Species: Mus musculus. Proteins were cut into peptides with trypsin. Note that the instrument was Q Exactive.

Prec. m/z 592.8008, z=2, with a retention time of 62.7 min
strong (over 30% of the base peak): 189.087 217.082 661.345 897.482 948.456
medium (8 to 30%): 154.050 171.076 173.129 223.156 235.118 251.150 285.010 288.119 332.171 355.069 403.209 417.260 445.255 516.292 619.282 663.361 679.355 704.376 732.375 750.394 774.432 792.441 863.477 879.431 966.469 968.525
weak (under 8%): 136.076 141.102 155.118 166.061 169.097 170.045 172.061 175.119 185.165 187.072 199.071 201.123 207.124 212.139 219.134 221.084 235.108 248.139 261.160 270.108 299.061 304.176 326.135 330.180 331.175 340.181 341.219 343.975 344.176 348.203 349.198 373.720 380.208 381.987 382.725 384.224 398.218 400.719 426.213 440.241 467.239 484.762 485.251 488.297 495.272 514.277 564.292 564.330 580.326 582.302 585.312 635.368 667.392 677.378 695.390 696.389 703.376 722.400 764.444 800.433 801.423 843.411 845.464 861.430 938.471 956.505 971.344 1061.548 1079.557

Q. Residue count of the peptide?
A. 11 amino acid residues.

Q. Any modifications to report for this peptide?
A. Negative.

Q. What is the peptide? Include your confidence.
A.
#1 SEAPPHIFSIS 99%

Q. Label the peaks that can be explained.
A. 141.102: internal AP-CO; 169.097: internal AP; 189.087: a2; 199.071: b2-H2O; 201.123: y2-H2O; 207.124: internal PH-CO; 217.082: b2; 219.134: y2; 223.156: internal HI-CO; 235.108: internal FS; 235.118: internal PH; 251.150: internal HI; 261.160: internal IF; 270.108: b3-H2O; 288.119: b3; 332.171: internal PPH; 348.203: internal PHI; 398.218: internal HIF; 400.719: y7²⁺; 403.209: internal APPH; 440.241: y8-H2O²⁺; 445.255: internal PPHI; 484.762: y9²⁺; 485.251: internal HIFS; 495.272: internal PHIF; 582.302: internal PHIFS; 619.282: b6; 679.355: internal PPHIFS; 695.390: internal PHIFSI; 703.376: y6; 800.433: y7; 861.430: b8-H2O; 879.431: b8; 897.482: y8; 938.471: a9; 948.456: b9-H2O; 966.469: b9; 968.525: y9; 1061.548: b10-H2O; 1079.557: b10

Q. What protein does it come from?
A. Myosin-6 (Myh6, Q02566), residues 148 to 158 (shared; other genes: 1).

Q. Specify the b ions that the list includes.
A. b2, b3, b6, b8, b9 and b10.

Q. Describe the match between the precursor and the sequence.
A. The error is -0.2 ppm, given a calculated m/z of 592.8009.

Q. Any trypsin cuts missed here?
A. None.